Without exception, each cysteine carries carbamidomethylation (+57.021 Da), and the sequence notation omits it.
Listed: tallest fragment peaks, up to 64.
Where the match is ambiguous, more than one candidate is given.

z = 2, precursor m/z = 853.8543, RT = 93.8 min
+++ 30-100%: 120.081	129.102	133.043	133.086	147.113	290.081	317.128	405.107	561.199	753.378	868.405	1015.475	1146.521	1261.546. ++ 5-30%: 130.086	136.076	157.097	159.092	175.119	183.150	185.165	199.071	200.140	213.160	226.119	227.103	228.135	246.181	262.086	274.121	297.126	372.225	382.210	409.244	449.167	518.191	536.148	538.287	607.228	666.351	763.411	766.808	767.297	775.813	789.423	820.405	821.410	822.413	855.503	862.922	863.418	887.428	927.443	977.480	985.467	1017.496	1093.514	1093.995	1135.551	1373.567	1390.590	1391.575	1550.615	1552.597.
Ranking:
1) (+43.01)-ICEDMFDSQEYVK, probability 0.99
Mods: carbamylation on the N-terminus; Mass error: -1.4 ppm; Explained intensity: 67%; Bonds covered: 12 of 12; From protein: E3 SUMO-protein ligase ZNF451 (ZNF451, Q9Y4E5); Position in protein: 610-622; Neutral mass: 1705.694 Da
Interpreted peaks: 120.081 -> imm(F), 129.102 -> a1, 130.086 -> y1-NH3, 133.043 -> imm(C(cam)), 136.076 -> imm(Y), 147.113 -> y1, 157.097 -> b1, 246.181 -> y2, 262.086 -> int CE-CO, 290.081 -> int CE, 317.128 -> b2, 405.107 -> int CED, 409.244 -> y3, 536.148 -> int CEDM, 538.287 -> y4, 561.199 -> b4, 666.351 -> y5, 753.378 -> y6, 766.808 -> y12-H2O++, 767.297 -> y12-NH3++, 775.813 -> y12++, 868.405 -> y7, 1015.475 -> y8, 1146.521 -> y9, 1261.546 -> y10, 1373.567 -> y11-NH3, 1390.590 -> y11, 1550.615 -> y12

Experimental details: The sample was taken from Homo sapiens. Conditions of this sample: strain: U2OS; treatment: untreated; time: 0 h; extract: His10-SUMO-2 conjugate purification (denaturing). Proteins were subjected to digestion with trypsin. The spectra were recorded with HCD fragmentation.